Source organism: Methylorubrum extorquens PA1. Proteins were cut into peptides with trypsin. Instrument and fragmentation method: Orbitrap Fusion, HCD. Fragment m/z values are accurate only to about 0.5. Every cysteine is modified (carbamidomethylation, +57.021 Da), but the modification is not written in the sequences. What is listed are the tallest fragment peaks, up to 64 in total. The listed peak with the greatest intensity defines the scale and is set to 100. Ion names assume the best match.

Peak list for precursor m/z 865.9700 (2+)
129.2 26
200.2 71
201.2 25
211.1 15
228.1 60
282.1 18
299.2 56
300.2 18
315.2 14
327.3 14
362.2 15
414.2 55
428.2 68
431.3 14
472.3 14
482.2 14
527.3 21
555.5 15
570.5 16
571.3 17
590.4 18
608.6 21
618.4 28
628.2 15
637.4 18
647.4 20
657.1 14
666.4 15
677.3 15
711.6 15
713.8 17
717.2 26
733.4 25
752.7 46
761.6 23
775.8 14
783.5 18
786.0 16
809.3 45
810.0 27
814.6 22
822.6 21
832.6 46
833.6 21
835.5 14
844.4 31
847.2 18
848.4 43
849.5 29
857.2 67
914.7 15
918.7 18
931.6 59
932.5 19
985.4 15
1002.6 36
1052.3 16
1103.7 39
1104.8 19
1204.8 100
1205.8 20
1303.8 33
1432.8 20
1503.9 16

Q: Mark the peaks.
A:
  129.2 y1-H2O
  200.2 a2
  211.1 b2-NH3
  228.1 b2
  282.1 b3-NH3
  299.2 b3
  362.2 y3
  428.2 b4
  527.3 b5
  590.4 y5
  628.2 b6
  647.4 y6
  711.6 b7-H2O
  717.2 y14^2
  752.7 y15^2
  761.6 y7
  783.5 b8-NH3
  809.3 y16^2
  814.6 y8-H2O
  832.6 y8
  833.6 y8 iso1
  857.2 parent-H2O^2
  931.6 y9
  932.5 y9 iso1
  1002.6 y10
  1103.7 y11
  1104.8 y11 iso1
  1204.8 y12
  1205.8 y12 iso1
  1303.8 y13
  1432.8 y14
  1503.9 y15

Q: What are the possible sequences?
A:
1. NIAEVTTAVANGDLSKK (high, 99%)

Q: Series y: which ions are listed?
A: y3, y5, y6, y7, y8, y9, y10, y11, y12, y13, y14, y15 and y16.

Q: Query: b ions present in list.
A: b2, b3, b4, b5 and b6.